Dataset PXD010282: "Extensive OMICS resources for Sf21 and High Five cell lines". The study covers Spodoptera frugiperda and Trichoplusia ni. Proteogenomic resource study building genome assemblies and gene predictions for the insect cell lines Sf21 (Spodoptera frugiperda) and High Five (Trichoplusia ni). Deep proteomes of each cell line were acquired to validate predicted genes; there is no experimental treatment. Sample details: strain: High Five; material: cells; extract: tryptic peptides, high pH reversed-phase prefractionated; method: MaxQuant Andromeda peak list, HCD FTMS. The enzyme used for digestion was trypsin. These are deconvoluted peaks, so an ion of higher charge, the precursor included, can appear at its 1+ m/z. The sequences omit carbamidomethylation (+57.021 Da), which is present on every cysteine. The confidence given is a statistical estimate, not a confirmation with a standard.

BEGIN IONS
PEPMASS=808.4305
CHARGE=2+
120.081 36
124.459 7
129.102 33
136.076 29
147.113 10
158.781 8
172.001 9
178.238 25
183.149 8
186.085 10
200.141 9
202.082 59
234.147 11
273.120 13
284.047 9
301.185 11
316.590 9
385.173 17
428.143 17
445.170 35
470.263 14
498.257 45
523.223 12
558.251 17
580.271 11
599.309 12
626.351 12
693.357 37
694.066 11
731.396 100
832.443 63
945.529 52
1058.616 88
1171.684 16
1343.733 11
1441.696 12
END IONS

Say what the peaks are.
234.147 → y2 +KS
731.396 → y7
832.443 → y8 +T
945.529 → y9 +I
1058.616 → y10 +I
1171.684 → y11 +I
1343.733 → y13 +GD
202.082 → b2 +SN
273.120 → b3 +A
445.170 → b5 +GD
558.251 → b6 +I
428.143 → b5-NH3
385.173 → internal-PTDA
498.257 → internal-PTDAL
626.351 → internal-PTDALK

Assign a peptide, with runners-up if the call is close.
1. SNAGDIIITPTDALKS, probability 99%

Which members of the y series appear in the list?
y2, y7, y8, y9, y10, y11 and y13.

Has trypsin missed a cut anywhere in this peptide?
1 altogether: after K15.

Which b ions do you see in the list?
b2, b3, b5 and b6.